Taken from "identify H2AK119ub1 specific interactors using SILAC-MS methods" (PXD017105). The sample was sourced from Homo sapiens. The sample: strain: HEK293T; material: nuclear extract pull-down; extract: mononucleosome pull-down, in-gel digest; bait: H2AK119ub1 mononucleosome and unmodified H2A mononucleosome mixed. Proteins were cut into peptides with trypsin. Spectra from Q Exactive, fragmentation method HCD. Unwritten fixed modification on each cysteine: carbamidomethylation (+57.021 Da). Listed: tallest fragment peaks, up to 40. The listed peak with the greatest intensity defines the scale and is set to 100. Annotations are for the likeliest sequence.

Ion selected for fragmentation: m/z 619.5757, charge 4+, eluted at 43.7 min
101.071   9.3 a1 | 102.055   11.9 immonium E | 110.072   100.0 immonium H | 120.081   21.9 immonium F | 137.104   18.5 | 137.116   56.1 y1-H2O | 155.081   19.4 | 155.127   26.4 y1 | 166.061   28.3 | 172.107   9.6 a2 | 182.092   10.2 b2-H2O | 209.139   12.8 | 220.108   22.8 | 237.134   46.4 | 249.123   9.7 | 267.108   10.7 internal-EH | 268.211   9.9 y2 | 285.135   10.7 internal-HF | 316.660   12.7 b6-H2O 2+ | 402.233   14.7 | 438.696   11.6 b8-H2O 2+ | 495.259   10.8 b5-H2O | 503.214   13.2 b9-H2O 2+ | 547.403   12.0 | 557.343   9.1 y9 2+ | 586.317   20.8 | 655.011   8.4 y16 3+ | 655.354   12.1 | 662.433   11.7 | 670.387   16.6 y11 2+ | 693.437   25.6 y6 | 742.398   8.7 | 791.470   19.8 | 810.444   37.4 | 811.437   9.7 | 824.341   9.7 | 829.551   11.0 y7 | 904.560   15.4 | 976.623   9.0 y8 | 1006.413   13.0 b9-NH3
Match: QALAEHEDELPEHFK[+8.0142]PSQLIK[+8.0142] (prob. 0.90)
Theoretical neutral mass: 2474.2776 Da | Error: -1.6 ppm | Backbone bonds with an ion: 8 of 20 | From protein: Lysine-specific demethylase PHF2 (PHF2, O75151) | Measured neutral mass: 2474.274 Da | Residues the ladder does not order: Q1-E5, H6-L10, P11-E12, P16-L19